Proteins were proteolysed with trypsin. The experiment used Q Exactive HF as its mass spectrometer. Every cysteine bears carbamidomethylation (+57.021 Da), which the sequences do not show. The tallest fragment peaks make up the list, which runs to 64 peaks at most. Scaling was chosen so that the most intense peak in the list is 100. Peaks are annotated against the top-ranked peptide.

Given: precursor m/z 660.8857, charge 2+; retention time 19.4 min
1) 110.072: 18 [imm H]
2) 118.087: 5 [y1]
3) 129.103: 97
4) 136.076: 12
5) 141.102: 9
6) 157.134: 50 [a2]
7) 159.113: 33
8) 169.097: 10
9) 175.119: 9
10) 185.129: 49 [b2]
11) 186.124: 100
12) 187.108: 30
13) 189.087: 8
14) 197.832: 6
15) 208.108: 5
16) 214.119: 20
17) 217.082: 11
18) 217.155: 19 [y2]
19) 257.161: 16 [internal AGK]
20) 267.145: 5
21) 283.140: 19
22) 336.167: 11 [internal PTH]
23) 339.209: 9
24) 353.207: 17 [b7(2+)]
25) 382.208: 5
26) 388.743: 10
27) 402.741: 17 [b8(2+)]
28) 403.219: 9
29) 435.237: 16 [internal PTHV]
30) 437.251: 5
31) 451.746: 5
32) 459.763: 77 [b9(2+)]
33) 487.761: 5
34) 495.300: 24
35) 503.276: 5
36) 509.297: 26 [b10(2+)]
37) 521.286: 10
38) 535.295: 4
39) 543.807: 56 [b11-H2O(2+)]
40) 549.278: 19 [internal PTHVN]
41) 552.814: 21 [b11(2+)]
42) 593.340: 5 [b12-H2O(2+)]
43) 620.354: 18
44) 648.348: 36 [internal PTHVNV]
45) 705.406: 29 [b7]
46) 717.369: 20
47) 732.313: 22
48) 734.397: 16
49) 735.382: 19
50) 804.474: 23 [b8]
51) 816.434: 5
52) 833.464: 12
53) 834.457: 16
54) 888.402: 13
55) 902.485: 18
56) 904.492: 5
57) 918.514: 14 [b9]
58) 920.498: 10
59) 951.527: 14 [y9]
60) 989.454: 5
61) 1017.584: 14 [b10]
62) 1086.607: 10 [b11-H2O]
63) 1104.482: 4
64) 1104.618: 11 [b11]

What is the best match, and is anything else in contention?
1. LAGKPTHVNVSVV (very high)